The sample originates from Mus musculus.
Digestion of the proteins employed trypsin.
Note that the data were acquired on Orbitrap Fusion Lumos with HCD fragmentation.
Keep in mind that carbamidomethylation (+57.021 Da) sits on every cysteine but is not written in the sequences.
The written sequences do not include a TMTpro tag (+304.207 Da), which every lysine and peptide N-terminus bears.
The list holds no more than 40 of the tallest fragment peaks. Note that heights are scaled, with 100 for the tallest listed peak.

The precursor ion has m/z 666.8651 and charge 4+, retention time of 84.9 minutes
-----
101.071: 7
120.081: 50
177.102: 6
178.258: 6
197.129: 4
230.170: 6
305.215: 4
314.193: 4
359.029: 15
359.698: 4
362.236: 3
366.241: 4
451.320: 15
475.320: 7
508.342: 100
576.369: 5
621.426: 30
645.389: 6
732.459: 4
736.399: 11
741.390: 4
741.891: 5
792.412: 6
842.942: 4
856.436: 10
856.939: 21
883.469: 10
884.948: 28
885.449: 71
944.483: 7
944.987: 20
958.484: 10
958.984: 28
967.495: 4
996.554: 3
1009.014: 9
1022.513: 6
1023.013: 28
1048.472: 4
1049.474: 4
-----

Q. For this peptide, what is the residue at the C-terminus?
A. Lysine, i.e. K.

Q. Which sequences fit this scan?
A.
- GITCFLVDRDTEGFQIGK, 0.99

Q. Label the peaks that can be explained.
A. {"451.320": "y1", "508.342": "y2", "621.426": "y3", "362.236": "b1", "475.320": "b2", "576.369": "b3", "736.399": "b4", "883.469": "b5", "996.554": "b6", "741.390": "b10²⁺", "856.436": "b12²⁺", "884.948": "b13²⁺", "958.484": "b14²⁺", "1022.513": "b15²⁺", "732.459": "y4-NH3", "101.071": "imm(Q)", "120.081": "imm(F)", "305.215": "cleaved tag", "741.891": "b10²⁺ iso1"}

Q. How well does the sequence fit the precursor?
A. The computed m/z is 666.8632; the error is therefore +2.8 ppm.

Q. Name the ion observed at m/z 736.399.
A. m/z 736.399, ion b4, the first 4 residues (GITC), charge 1+.